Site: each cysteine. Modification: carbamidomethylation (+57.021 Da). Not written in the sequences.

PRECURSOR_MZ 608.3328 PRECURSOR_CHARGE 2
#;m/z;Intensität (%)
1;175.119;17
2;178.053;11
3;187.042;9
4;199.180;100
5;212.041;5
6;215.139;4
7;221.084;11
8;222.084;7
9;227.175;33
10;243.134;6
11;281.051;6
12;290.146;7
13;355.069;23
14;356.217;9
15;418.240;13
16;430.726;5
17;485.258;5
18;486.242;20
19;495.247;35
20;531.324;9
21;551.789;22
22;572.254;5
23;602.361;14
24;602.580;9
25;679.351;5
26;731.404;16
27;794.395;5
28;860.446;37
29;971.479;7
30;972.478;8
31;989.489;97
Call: LIEEEALKDR
P(correct): 99%
Modified residues: none; Matched intensity: 83%; Bonds covered: 9 of 9; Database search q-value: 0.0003; Observed mass: 1214.651 Da; Order taken from the database: none
Identified fragments: 199.180 [a2], 989.489 [y8], 860.446 [y7], 495.247 [y8(2+)], 227.175 [b2], 551.789 [y9(2+)], 486.242 [y8-18(2+)], 175.119 [y1], 731.404 [y6], 602.361 [y5], 418.240 [y3], 531.324 [y4], 356.217 [b3], 972.478 [y8-18 M+1], 971.479 [y8-18], 290.146 [y2], 243.134 [internal IE], 430.726 [y7(2+)], 485.258 [b4], 215.139 [internal IE-28]

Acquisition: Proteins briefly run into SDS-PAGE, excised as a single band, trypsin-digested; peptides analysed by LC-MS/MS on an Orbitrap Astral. Proteins were digested with trypsin. Source instrument: Orbitrap Astral.